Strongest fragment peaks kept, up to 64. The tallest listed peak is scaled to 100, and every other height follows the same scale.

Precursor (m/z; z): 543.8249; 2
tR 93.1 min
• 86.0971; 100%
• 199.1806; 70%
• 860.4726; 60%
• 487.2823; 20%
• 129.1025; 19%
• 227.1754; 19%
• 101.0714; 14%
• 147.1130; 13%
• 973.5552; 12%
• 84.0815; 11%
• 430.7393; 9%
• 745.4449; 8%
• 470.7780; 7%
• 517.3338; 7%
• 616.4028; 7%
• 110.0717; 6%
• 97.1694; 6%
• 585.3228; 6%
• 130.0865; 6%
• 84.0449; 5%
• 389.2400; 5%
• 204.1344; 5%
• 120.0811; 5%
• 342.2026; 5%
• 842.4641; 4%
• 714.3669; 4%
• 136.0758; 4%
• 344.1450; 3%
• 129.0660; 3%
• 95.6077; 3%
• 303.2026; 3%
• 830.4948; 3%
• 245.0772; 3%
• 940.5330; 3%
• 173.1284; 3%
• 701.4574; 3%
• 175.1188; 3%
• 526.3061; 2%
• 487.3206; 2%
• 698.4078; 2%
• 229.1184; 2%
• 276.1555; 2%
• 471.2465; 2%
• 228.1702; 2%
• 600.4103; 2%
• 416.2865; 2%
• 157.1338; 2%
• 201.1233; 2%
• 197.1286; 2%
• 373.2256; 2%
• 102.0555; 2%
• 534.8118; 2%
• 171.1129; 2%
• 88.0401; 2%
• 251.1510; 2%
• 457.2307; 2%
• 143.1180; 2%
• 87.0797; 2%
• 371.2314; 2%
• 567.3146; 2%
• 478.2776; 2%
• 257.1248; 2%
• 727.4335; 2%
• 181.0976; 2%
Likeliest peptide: LLDEVKIEK
P(correct): 99%
Other contenders: none close
Calculated monoisotopic mass: 1085.6332 Da
Mass error: +1.9 ppm
Backbone bonds with an ion: 8 of 8
Source protein: Presequence protease, mitochondrial (CG3107, Q9V9E3)
Position in protein: 553-561
Observed mass: 1085.635 Da
Labelled peaks: 147.1130 y1, 276.1555 y2, 389.2400 y3, 517.3338 y4, 616.4028 y5, 745.4449 y6, 373.2256 y6^2, 860.4726 y7, 430.7393 y7^2, 973.5552 y8, 487.2823 y8^2, 227.1754 b2, 342.2026 b3, 471.2465 b4, 698.4078 b6, 940.5330 b8, 129.1025 y1-18, 130.0865 y1-17, 371.2314 y3-18, 727.4335 y6-18, 842.4641 y7-18, 478.2776 y8-18^2, 199.1806 a2, 201.1233 internal LD-28, 228.1702 internal VK, 229.1184 internal LD, 245.0772 internal DE, 344.1450 internal DEV, 457.2307 internal LDEV, 84.0449 E-18 immonium, 84.0815 K-17 immonium, 86.0971 L/I immonium, 88.0401 D immonium, 102.0555 E immonium

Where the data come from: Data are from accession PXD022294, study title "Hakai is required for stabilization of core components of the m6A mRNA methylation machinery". Sampled organism(s): Drosophila melanogaster. Sample conditions: strain: S2R+; material: cells; genotype: control knockdown (lacZ dsRNA). Enzyme used for proteolysis: trypsin. For these measurements the instrument was Q Exactive Plus and fragmentation was done by HCD.